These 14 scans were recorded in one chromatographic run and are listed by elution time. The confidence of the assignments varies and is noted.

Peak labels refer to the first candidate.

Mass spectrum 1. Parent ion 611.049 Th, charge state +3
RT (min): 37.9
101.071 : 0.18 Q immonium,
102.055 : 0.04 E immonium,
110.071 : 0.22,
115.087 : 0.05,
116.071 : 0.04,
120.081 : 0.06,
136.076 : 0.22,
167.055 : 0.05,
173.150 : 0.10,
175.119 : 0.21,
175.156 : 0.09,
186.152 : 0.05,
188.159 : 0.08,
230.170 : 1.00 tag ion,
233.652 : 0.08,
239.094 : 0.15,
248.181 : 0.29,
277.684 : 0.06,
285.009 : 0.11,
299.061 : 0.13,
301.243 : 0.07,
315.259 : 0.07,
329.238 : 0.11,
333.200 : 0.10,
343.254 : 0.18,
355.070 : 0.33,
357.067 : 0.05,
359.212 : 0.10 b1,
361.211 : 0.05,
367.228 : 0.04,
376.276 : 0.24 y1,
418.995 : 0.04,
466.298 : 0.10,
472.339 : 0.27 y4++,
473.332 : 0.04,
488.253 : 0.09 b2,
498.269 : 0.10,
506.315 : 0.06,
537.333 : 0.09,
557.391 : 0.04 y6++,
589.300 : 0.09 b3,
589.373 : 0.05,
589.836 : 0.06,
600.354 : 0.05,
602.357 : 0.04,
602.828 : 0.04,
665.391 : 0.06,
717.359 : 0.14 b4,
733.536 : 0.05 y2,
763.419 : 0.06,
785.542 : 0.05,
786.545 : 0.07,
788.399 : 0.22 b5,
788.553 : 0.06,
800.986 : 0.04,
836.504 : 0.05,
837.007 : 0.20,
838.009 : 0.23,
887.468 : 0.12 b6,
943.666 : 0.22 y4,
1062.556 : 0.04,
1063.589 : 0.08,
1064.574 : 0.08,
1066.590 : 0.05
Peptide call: [+229.1629]-EETQAVPLK[+229.1629]K[+229.1629] selected as M+1
Conf.: very high, 99%
Close rivals: none found
Matched intensity: 37%
Protein match: SERPINE1 mRNA binding protein 1a (SERBP1, A0A669B3P5)
Protein positions: 75-84

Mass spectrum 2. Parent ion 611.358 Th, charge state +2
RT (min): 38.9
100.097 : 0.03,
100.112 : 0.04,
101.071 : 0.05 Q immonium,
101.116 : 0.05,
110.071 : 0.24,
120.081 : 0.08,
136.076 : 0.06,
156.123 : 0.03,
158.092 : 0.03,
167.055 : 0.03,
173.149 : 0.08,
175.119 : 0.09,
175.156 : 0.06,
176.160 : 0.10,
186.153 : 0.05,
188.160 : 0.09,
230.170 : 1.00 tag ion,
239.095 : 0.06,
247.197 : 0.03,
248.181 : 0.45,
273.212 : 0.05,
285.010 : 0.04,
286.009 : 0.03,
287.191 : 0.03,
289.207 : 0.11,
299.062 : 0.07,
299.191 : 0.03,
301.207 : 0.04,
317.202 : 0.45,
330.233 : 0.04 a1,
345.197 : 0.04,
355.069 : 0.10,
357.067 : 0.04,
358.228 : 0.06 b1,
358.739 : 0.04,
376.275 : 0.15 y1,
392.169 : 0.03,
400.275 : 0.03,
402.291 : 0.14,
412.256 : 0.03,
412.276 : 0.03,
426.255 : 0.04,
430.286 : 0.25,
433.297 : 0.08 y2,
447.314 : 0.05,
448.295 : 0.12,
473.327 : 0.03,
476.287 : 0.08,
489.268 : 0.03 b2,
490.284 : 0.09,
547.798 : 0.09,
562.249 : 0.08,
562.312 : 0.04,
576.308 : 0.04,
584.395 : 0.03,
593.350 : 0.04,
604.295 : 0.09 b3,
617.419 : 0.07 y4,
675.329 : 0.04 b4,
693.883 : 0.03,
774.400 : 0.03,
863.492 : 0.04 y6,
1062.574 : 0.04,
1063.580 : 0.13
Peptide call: [+229.1629]-QMDAIGK[+229.1629] selected as M+1
Conf.: moderate, 65%
Close rivals: other [very low, 35%]

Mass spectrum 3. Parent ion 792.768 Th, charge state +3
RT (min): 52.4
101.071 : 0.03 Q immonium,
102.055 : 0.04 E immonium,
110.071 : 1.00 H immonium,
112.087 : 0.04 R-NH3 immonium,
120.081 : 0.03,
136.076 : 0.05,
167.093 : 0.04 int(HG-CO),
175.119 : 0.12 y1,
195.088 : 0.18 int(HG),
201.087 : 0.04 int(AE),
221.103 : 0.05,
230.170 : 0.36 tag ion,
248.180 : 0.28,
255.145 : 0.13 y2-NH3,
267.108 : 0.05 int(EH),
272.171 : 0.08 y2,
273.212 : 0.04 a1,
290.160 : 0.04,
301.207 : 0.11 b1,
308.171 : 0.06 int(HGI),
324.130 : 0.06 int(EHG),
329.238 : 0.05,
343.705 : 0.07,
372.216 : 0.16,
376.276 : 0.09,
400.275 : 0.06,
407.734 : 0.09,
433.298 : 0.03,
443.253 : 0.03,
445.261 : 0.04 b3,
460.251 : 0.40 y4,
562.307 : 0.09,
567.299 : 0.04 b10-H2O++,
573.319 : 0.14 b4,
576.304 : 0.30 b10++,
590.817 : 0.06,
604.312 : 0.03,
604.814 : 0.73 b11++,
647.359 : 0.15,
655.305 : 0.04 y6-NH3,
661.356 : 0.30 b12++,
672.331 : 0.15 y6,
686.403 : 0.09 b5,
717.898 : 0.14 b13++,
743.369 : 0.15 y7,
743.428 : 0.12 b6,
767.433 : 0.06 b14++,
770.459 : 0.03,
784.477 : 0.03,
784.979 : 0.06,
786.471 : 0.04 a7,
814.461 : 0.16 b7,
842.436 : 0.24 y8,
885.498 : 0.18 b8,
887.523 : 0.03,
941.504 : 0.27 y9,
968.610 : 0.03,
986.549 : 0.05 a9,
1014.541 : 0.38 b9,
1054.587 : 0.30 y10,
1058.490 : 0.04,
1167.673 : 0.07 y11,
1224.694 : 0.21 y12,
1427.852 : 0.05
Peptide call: [+229.1629]-AGSQLGAAEHGIIVVAPDTSPR selected as M+1
Conf.: very high, 99%
Close rivals: none found
Matched intensity: 81%
Protein match: S-formylglutathione hydrolase (ESD, A0A669DJU0)
Protein positions: 101-122

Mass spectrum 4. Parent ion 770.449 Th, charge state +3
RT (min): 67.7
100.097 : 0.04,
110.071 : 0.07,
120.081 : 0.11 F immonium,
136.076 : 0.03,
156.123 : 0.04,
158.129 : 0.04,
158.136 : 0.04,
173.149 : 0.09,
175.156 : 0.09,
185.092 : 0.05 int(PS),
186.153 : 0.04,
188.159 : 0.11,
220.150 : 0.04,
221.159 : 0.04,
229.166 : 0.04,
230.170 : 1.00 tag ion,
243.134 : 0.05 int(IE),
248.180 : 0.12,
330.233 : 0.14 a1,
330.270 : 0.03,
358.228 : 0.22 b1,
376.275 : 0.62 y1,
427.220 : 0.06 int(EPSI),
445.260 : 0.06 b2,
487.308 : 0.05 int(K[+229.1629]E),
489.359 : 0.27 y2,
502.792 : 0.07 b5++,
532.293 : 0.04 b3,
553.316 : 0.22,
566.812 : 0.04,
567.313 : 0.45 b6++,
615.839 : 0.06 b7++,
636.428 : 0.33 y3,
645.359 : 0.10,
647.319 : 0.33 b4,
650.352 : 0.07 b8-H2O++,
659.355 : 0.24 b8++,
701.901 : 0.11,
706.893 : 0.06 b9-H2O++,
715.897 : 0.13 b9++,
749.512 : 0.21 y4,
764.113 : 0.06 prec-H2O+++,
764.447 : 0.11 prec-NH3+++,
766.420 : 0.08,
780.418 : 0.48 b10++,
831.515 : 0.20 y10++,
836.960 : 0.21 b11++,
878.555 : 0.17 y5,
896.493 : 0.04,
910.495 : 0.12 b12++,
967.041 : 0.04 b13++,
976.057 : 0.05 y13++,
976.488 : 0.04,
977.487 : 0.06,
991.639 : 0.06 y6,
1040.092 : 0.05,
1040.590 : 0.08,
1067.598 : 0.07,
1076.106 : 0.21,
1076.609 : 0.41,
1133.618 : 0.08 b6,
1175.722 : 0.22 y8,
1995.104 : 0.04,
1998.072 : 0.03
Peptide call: [+229.1629]-QSSDK[+229.1629]EPSIELFIK[+229.1629] selected as M+1
Conf.: very high, 99%
Close rivals: none found
Matched intensity: 72%
Protein match: Chloride intracellular channel protein (CLIC2, A0A669DZB3)
Protein positions: 5-18

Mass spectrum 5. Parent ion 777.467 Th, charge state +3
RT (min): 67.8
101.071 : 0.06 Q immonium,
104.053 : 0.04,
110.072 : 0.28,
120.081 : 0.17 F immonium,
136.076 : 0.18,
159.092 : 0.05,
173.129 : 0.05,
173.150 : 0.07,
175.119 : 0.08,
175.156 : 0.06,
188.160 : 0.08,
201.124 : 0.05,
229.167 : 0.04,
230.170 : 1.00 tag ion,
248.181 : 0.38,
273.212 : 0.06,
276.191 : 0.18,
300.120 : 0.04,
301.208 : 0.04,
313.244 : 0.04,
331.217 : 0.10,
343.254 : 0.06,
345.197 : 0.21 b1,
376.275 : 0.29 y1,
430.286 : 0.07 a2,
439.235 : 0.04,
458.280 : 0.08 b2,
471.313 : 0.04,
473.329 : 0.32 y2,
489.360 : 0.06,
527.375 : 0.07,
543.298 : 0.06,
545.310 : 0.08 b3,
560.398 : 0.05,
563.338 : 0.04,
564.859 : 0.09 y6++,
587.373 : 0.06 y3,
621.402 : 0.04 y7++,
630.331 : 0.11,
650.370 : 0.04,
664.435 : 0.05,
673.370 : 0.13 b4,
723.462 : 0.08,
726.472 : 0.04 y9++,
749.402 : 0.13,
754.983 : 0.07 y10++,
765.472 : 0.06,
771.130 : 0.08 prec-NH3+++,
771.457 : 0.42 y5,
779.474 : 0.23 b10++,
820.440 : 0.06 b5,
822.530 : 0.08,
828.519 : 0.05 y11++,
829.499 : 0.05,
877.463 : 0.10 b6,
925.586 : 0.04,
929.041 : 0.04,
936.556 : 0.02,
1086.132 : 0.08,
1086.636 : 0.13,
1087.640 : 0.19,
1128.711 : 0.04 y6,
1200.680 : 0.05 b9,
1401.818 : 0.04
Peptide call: [+229.1629]-DLSQFGPLLK[+229.1629]PSNPK[+229.1629] selected as M+2
Conf.: very high, 99%
Close rivals: none found
Matched intensity: 53%
Protein match: Plakophilin 1 (PKP1, I3K325)
Protein positions: 510-524

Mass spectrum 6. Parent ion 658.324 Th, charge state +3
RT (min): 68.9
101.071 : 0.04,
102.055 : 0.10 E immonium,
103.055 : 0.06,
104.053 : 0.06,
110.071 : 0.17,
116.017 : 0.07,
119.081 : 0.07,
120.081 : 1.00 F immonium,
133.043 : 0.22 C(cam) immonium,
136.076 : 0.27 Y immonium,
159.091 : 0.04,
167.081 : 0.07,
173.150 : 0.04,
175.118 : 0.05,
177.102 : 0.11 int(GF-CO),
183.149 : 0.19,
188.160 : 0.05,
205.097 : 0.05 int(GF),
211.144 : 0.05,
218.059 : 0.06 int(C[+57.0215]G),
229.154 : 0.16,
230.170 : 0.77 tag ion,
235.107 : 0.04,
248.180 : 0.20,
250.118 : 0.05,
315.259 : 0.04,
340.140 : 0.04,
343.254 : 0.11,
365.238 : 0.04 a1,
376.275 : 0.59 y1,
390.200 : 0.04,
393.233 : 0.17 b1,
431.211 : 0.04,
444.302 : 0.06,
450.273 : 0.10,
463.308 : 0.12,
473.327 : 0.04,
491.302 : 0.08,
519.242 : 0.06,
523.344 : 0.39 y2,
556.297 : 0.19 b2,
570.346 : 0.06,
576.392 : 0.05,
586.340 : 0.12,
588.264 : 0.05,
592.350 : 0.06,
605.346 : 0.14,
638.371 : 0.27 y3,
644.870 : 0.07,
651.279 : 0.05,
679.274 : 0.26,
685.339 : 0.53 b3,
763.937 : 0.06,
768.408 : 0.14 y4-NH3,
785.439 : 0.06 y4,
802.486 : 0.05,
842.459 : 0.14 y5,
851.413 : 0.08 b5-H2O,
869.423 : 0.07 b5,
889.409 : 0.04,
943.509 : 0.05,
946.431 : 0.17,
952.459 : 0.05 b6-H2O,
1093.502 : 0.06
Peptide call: [+229.1629]-YYEPSTC[+57.0215]GFDFK[+229.1629] selected as M+1
Conf.: very high, 99%
Close rivals: none found
Matched intensity: 61%
Protein match: Aspartate aminotransferase (GOT2, A0A669C215)
Protein positions: 179-190

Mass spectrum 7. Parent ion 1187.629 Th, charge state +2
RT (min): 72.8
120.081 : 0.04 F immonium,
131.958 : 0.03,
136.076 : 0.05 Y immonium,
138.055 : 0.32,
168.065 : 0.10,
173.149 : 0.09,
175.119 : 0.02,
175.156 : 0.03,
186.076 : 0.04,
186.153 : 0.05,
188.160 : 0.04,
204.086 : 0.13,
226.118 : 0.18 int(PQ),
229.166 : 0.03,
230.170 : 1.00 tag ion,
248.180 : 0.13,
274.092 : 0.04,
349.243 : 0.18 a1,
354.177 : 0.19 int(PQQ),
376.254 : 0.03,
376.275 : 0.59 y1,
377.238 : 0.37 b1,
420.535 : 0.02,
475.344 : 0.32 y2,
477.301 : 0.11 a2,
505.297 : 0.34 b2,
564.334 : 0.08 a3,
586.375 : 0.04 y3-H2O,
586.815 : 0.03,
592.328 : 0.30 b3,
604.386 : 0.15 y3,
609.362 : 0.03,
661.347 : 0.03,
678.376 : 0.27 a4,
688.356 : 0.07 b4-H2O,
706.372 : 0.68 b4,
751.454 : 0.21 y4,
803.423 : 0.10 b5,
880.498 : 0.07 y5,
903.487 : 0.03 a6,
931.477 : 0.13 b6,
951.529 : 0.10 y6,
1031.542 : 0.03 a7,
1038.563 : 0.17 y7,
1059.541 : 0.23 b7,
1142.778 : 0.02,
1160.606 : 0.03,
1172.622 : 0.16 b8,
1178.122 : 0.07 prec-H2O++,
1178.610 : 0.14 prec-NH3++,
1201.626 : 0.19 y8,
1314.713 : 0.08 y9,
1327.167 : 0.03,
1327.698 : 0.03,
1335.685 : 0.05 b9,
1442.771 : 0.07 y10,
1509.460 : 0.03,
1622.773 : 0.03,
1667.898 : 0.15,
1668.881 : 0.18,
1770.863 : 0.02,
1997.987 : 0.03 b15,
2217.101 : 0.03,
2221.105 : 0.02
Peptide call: [+229.1629]-FQSNPQQIYSAEFEVK[+229.1629] selected as M+1
Conf.: very high, 99%
Close rivals: none found
Matched intensity: 80%

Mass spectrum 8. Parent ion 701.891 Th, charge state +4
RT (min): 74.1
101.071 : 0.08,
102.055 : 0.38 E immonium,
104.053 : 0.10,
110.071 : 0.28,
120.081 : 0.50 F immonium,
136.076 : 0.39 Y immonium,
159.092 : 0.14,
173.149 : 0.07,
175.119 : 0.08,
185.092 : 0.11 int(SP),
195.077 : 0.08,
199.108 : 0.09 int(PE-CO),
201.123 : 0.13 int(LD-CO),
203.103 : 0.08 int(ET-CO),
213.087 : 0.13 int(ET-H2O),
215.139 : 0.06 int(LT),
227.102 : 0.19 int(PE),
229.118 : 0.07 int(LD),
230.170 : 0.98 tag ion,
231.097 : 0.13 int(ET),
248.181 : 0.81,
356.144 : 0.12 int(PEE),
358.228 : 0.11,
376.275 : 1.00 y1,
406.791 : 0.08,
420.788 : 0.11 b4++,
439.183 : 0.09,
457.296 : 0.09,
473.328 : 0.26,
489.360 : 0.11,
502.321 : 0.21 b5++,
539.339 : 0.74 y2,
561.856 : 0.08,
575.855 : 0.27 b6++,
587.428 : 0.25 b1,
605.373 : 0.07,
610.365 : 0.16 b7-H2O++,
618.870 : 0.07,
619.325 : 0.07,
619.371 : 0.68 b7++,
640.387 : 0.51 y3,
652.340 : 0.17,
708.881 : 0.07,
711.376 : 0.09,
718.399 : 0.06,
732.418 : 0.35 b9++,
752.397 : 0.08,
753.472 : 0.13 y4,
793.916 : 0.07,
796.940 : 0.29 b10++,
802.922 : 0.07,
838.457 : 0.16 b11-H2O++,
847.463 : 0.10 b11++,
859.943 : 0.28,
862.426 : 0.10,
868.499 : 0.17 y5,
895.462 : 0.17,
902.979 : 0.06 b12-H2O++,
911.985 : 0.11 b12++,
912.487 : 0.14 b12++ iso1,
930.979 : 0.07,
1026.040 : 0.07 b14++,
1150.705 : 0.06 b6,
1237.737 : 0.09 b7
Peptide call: [+229.1629]-K[+229.1629]PGVYFSPEETELDLTYK[+229.1629] selected as M+1
Conf.: very high, 99%
Close rivals: none found
Matched intensity: 70%
Protein match: Glucose-6-phosphate 1-dehydrogenase (G6PD, A0A669CCU8)
Protein positions: 453-470

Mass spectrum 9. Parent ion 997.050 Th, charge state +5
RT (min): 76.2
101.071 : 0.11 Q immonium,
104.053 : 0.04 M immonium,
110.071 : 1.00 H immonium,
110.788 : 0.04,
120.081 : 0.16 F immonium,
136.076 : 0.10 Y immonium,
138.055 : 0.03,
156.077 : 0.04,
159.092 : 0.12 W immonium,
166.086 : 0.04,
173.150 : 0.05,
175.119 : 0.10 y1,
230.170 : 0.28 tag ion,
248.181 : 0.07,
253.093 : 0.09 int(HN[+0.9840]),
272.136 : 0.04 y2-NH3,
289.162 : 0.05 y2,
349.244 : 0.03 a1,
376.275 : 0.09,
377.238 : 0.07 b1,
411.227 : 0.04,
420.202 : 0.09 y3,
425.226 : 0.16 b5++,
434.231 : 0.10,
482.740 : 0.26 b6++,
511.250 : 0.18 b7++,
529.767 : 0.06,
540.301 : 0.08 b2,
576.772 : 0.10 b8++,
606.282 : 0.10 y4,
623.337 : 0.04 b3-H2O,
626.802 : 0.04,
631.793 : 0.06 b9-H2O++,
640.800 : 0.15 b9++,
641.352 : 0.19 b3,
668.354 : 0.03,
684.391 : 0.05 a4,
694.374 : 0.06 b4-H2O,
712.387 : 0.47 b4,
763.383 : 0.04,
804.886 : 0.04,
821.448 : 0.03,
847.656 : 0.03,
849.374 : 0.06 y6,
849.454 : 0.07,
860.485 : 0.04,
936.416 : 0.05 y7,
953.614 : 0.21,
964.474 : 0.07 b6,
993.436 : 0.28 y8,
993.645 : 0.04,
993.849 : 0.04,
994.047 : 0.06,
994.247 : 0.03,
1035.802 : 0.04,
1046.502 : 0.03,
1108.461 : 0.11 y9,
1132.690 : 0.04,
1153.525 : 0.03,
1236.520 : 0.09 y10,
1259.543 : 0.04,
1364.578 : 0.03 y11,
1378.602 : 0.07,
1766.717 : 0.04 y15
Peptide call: [+229.1629]-FYTAHN[+0.9840]GMQFSTFDK[+229.1629]DNDK[+229.1629]YDGNC[+57.0215]AQQDGSGWWMNR selected as M+1
Conf.: high, 90%
Close rivals: none found
Matched intensity: 77%
Protein match: Fibrinogen gamma chain (FGG, I3JVB3)
Protein positions: 323-358

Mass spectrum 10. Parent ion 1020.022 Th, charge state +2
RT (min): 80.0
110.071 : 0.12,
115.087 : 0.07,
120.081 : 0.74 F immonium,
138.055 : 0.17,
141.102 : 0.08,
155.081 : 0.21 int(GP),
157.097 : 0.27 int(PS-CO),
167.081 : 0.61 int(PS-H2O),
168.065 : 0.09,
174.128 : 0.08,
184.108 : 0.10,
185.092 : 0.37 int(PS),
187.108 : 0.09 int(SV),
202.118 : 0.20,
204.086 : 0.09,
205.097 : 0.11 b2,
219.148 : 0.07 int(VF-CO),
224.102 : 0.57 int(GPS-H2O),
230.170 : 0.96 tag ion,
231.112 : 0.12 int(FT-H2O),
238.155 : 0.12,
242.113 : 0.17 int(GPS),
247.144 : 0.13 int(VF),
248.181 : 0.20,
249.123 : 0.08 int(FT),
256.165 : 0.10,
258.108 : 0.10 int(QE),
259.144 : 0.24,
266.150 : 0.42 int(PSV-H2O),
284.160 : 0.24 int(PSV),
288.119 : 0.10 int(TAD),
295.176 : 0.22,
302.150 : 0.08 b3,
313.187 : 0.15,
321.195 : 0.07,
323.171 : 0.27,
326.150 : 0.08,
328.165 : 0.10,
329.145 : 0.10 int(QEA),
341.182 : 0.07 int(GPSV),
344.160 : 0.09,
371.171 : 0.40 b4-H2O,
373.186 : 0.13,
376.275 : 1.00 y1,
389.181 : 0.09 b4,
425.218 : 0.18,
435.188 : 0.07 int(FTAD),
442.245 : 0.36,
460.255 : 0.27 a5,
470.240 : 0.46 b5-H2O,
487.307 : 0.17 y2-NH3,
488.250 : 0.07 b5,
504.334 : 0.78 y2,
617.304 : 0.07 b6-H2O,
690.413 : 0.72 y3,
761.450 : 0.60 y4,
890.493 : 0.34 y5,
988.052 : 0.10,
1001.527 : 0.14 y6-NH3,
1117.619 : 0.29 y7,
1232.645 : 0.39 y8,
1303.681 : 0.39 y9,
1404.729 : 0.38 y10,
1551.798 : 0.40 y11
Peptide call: FGPSVFTADVQEAWQK[+229.1629]
Conf.: very high, 99%
Close rivals: none found
Matched intensity: 79%
Protein match: Hemoglobin subunit epsilon 1 (HBE1, A0A669B8U4)
Protein positions: 179-194

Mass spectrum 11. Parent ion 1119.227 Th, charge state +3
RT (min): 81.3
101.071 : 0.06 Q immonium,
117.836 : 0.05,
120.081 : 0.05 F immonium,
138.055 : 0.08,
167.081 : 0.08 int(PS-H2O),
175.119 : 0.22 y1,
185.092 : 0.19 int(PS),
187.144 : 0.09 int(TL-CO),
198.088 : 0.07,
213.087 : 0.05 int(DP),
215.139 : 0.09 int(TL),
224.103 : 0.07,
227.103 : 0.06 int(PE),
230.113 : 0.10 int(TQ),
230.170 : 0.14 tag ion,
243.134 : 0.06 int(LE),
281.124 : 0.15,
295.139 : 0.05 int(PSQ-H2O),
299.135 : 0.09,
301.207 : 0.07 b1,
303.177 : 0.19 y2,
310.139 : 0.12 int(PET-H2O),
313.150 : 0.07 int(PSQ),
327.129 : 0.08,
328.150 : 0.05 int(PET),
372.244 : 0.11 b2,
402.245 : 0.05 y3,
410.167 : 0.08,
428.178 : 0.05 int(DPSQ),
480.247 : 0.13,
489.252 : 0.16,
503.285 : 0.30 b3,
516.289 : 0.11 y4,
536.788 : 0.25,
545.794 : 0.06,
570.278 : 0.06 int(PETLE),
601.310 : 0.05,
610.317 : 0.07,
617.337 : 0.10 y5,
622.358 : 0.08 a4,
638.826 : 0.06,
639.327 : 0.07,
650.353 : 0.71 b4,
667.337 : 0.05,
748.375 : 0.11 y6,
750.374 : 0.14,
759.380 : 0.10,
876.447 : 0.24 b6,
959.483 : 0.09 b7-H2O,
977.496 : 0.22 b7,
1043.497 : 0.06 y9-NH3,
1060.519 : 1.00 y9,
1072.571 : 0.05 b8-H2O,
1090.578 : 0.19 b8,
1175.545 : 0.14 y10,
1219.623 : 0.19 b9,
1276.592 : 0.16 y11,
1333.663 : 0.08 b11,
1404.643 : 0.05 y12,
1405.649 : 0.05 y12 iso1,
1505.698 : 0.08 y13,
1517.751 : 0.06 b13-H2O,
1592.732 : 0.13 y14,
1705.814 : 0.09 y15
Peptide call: [+229.1629]-AAMFPETLEGGTTILSTQTDPSQMTNVQR selected as M+2
Conf.: very high, 99%
Close rivals: none found
Matched intensity: 78%
Protein match: Junction plakoglobin a (JUP, I3KRC8)
Protein positions: 76-104

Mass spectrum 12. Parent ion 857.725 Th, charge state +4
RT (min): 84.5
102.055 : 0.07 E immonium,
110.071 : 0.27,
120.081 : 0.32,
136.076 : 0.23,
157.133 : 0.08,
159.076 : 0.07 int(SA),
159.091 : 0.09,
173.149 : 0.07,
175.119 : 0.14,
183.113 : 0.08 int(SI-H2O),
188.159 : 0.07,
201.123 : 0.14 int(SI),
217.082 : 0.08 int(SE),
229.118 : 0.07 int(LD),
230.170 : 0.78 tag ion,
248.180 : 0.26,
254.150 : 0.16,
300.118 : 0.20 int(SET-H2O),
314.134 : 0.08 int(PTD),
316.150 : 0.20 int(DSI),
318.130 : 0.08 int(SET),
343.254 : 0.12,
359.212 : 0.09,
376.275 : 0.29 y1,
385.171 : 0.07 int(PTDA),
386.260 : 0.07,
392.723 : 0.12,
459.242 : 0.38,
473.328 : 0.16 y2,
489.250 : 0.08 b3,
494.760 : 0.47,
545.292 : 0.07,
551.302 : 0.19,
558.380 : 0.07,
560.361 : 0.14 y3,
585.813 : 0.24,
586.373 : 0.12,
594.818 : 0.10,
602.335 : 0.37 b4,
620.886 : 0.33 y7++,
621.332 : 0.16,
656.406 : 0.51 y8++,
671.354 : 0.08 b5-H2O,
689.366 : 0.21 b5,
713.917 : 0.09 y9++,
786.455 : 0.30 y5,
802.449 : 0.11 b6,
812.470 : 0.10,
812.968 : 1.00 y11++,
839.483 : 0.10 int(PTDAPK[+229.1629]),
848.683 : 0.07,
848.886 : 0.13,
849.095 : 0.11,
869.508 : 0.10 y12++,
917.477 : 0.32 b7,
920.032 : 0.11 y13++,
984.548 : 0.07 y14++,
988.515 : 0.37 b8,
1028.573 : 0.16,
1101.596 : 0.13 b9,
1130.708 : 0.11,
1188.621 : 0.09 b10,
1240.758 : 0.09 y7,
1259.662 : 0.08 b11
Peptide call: [+229.1629]-GDSISLDALSALSETLPTDAPK[+229.1629]PESPK[+229.1629] selected as M+1
Conf.: very high, 99%
Close rivals: none found
Matched intensity: 61%
Protein match: Calpastatin (cast, A0A669BSY3)
Protein positions: 772-798

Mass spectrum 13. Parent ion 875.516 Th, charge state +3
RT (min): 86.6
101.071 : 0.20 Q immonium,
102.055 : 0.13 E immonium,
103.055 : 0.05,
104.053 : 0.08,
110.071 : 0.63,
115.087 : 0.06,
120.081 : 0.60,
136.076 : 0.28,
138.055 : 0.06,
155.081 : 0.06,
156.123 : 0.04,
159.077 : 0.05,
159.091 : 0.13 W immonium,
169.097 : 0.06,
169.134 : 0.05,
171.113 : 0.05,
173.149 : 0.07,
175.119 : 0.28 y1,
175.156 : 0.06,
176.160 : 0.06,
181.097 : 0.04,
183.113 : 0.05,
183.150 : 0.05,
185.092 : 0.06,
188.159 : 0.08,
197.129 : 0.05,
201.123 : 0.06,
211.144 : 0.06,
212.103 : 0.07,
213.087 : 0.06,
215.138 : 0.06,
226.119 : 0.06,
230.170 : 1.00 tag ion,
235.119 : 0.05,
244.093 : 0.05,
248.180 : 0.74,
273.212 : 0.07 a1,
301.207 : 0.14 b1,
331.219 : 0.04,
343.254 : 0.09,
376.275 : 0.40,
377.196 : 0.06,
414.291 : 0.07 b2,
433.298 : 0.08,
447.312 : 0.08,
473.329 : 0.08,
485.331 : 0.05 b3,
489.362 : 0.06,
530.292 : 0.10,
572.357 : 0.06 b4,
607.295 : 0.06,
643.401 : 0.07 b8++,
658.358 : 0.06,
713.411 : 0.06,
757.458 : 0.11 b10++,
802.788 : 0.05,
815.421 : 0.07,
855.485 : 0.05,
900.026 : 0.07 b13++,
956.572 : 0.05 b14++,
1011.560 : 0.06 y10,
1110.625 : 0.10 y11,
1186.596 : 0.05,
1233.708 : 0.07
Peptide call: [+229.1629]-AIASLWGK[+229.1629]IDVGEIGPQALAR selected as M+1
Conf.: very high, 99%
Close rivals: none found
Matched intensity: 33%
Protein match: Hemoglobin subunit epsilon 1 (HBE1, A0A669B8U4)
Protein positions: 71-91

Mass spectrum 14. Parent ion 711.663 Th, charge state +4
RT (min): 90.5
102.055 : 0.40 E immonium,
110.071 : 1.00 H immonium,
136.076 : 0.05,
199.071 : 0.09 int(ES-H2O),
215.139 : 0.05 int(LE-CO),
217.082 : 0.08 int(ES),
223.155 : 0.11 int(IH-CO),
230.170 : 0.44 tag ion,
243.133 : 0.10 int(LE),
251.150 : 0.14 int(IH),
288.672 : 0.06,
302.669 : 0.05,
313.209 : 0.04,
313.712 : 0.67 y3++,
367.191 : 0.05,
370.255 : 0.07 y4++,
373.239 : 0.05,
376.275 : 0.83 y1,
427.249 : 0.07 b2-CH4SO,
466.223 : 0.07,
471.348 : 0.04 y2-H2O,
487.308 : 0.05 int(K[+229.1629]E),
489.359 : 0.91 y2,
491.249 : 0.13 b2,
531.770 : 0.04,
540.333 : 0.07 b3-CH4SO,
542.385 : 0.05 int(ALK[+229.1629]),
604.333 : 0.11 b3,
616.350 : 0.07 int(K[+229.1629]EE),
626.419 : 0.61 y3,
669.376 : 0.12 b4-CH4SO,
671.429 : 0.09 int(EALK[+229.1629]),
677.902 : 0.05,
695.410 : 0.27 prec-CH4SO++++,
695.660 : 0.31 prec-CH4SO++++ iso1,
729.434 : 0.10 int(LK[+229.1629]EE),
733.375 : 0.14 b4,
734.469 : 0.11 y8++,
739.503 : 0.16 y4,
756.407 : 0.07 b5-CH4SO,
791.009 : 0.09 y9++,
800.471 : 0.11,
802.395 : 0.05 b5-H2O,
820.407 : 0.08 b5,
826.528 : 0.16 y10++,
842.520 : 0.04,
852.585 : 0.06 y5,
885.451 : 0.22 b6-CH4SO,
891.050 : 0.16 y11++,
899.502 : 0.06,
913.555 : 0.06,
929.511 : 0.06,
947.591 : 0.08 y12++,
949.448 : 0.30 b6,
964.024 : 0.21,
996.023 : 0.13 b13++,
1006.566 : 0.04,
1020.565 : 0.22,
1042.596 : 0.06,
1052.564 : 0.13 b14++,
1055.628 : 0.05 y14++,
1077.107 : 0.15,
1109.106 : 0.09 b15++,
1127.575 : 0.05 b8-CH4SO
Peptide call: [+229.1629]-M[+15.9949]NLESEIEALK[+229.1629]EELIHLK[+229.1629] selected as M+1
Conf.: very high, 99%
Close rivals: none found
Matched intensity: 86%
Protein match: Keratin 18a, tandem duplicate 1 (krt18a.1, I3JRH6)
Protein positions: 218-235

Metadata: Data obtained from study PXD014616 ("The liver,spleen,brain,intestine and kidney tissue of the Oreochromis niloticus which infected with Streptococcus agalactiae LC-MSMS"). The sample material stems from Oreochromis niloticus niloticus. The sample: fraction: 10. Proteins were digested with trypsin. Fragmentation: HCD; instrument: Q Exactive.